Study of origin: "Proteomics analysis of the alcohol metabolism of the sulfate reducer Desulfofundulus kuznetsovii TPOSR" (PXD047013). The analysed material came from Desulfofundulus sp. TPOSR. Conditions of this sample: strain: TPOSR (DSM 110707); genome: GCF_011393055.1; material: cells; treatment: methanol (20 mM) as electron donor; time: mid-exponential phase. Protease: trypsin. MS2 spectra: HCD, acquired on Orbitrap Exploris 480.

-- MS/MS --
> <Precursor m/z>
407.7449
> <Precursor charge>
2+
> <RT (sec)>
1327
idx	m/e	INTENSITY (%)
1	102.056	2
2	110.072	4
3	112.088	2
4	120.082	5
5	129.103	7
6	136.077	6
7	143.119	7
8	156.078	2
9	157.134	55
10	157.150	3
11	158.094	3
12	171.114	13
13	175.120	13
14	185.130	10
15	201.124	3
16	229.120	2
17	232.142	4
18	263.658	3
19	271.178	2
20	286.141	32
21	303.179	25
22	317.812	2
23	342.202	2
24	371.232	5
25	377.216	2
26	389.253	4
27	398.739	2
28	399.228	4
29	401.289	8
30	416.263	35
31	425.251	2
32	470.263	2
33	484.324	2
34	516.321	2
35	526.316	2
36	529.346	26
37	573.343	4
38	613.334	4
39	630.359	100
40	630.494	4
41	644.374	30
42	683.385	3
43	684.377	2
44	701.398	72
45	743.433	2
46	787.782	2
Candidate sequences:
- LGDLLAGR	secure, 99%
Mods: none
Elemental formula: C35H63N11O11
Calculated monoisotopic mass: 813.4709 Da
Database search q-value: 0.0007
Precursor neutral mass: 813.475 Da
Residues whose order the peaks leave open: none
Matched peaks: {"112.09": "immonium R-NH3", "143.12": "a2", "157.13": "LA-CO internal", "158.09": "y1-NH3", "171.11": "b2", "175.12": "y1", "185.13": "LA internal", "201.12": "DL-CO internal", "229.12": "DL internal", "232.14": "y2", "286.14": "b3", "303.18": "y3", "342.20": "DLL internal", "371.23": "a4", "398.74": "precursor-H2O 2+", "399.23": "b4", "416.26": "y4", "529.35": "y5", "644.37": "y6", "683.39": "y7-H2O", "684.38": "y7-NH3", "701.40": "y7"}